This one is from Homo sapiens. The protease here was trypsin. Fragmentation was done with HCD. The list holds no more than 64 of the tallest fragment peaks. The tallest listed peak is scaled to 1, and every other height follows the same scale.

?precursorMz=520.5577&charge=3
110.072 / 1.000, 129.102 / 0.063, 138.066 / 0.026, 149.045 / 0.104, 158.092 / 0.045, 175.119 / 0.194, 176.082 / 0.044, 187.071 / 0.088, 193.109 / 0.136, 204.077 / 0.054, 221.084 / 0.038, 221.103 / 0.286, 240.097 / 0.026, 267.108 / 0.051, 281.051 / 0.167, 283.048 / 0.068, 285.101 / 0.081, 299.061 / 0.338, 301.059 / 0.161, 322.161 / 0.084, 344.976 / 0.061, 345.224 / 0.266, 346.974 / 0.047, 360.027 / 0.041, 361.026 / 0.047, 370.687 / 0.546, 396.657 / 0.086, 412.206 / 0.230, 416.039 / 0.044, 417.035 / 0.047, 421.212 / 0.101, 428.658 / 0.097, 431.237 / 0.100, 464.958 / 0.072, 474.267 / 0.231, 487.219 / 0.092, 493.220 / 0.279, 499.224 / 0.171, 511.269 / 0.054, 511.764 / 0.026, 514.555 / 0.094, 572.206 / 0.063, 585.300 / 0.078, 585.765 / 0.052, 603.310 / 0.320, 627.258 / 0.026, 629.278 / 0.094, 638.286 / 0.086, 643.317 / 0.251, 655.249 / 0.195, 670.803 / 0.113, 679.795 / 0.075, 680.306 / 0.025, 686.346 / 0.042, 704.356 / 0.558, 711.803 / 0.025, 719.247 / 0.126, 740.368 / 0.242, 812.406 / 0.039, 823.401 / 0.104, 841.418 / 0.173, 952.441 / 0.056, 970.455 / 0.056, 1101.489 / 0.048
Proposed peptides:
* HM[Oxidation]SSMEHTEEGLR 0.99
PTMs: oxidation on M2 | Chemical formula: C61H98N20O24S2 | Theoretical neutral mass: 1558.6504 Da | Error: +0.5 ppm | Protein: BCAS3 microtubule associated cell migration factor (BCAS3, Q9H6U6) | Protein positions: 847-859 | Observed mass: 1558.651 Da
Fragment assignments:
ion	m/z
y1	175.119
y3	345.224
y4	474.267
y5	603.310
y6	704.356
y7	841.418
y7^2	421.212
y8	970.455
y9	1101.489
y11^2	638.286
y12^2	711.803
b2	285.101
b6	719.247
b7^2	428.658
y1-NH3	158.092
y5-H2O	585.300
y6-H2O	686.346
y7-H2O	823.401
y7-H2O^2	412.206
y8-H2O	952.441
y10-H2O^2	585.765
y11-H2O^2	629.278
b2-CH4SO	221.103
b4-H2O^2	221.084
b6-CH4SO	655.249
parent-CH4SO^3	499.224
parent-H2O^3	514.555
internal EG	187.071
internal EH	267.108
Imm-H	110.072